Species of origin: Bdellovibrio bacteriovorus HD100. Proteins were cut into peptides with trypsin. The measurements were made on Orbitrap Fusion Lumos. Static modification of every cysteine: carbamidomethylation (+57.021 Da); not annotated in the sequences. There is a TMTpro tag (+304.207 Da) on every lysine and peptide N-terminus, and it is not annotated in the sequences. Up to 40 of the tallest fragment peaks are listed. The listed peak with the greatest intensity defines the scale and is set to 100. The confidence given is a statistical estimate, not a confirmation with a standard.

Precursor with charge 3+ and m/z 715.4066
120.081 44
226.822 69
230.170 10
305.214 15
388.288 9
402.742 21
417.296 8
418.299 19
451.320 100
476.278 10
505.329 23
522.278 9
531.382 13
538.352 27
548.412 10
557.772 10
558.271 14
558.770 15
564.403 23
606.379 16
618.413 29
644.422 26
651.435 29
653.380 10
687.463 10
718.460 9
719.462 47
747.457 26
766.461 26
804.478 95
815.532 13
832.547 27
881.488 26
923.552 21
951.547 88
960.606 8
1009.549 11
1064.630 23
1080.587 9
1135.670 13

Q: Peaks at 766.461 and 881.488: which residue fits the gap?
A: The two peaks differ by 115.027; this matches aspartate (D), residue mass 115.027.

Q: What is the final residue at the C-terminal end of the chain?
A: K = lysine.

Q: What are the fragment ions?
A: 451.320 [y1 +K], 564.403 [y2 +L], 651.435 [y3 +S], 766.461 [y4 +D], 881.488 [y5 +D], 1009.549 [y6 +Q], 1080.587 [y7 +A], 505.329 [b2 +TV], 618.413 [b3 +L], 747.457 [b4 +E], 804.478 [b5 +G], 951.547 [b6 +F], 1064.630 [b7 +L], 1135.670 [b8 +A], 719.462 [a4], 923.552 [a6], 120.081 [imm(F)], 305.214 [tag ion]

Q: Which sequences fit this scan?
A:
1. TVLEGFLAQDDSLK (0.99)

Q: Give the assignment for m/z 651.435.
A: m/z 651.435 corresponds to y3, i.e. the last 3 residues (SLK), charge 1+.

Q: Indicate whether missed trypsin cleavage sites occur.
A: Missed cleavages: none.

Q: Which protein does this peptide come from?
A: Dienelactone hydrolase family protein (Bd0982, Q6MP81), residues 34 to 47.